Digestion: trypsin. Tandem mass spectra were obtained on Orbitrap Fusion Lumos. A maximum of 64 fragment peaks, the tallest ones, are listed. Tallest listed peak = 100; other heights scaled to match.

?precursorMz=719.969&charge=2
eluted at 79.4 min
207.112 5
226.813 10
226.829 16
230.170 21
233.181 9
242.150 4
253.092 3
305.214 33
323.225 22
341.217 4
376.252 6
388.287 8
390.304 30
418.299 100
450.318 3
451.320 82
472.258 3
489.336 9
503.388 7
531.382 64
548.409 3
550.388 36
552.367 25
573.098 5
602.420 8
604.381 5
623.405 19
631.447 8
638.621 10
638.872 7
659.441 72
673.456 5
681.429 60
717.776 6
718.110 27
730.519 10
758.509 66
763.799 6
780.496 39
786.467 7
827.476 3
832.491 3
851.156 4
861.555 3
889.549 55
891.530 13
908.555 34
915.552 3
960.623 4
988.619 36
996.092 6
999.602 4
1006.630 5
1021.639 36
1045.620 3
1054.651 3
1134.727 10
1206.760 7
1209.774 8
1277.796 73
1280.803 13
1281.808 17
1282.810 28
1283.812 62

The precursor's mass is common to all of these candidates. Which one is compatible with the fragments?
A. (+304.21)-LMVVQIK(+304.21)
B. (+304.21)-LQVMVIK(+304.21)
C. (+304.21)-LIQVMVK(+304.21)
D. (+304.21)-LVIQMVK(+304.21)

Answer: C

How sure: confident
Ion assignments: 418.299 = b1 | 451.320 = y1 | 659.441 = b3 | 758.509 = b4 | 531.382 = b2 | 681.429 = y3 | 889.549 = b5 | 780.496 = y4 | 550.388 = y2 | 988.619 = b6 | 1021.639 = y6 | 908.555 = y5 | 305.214 = tag ion | 390.304 = a1 | 891.530 = y5-NH3 | 730.519 = a4 | 631.447 = a3 | 503.388 = a2 | 341.217 = int IQV | 242.150 = int IQ | 960.623 = a6 | 472.258 = int IQVM | 861.555 = a5